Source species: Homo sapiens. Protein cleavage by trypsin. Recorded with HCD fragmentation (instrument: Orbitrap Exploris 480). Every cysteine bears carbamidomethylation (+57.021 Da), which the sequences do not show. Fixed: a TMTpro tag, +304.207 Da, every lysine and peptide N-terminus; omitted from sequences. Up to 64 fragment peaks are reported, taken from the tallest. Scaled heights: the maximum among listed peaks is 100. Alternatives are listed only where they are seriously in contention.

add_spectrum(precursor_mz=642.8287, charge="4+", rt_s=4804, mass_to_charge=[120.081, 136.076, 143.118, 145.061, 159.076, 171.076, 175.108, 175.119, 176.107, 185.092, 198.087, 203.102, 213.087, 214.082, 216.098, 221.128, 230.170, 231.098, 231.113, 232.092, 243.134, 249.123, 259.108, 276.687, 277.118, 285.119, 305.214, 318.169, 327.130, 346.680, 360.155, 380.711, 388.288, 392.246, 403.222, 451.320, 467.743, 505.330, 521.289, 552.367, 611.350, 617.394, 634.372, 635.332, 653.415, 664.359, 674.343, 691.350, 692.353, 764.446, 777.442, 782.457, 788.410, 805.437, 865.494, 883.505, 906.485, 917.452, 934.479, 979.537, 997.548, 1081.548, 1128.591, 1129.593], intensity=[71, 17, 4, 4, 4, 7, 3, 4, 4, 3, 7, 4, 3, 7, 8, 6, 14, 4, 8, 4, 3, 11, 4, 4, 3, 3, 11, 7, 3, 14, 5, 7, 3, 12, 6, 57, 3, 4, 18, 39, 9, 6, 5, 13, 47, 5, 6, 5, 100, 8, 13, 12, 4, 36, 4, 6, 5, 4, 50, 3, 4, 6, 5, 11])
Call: SENGLEFTSSGSANTETTK (prob. 99%)
Calculated mass: 2567.2848 Da | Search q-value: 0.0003 | Protein: Non-selective voltage-gated ion channel VDAC1 (VDAC1, P21796) | Residues: 35-53 | Precursor neutral mass: 2567.286 Da | Residues whose order the peaks leave open: T8-A13
Annotated peaks: {"120.081": "imm. F", "145.061": "internal SG", "159.076": "internal SA", "175.108": "internal TT-CO", "185.092": "internal TT-H2O", "198.087": "internal NT-H2O", "203.102": "internal TT", "213.087": "internal TE-H2O", "214.082": "internal SSG-H2O", "216.098": "internal NT", "221.128": "internal FT-CO", "231.098": "internal TE", "231.113": "internal FT-H2O", "232.092": "internal SSG", "243.134": "internal LE", "249.123": "internal FT", "259.108": "internal EF-H2O", "276.687": "y2 2+", "277.118": "internal EF", "305.214": "intact tag", "392.246": "b1", "451.320": "y1", "521.289": "b2", "552.367": "y2", "635.332": "b3", "653.415": "y3", "664.359": "a4", "674.343": "b4-H2O", "692.353": "b4", "764.446": "y4-H2O", "777.442": "a5", "782.457": "y4", "788.410": "b5-NH3", "805.437": "b5", "865.494": "y5-H2O", "883.505": "y5", "906.485": "a6", "917.452": "b6-NH3", "934.479": "b6", "979.537": "y6-H2O", "997.548": "y6", "1081.548": "b7"}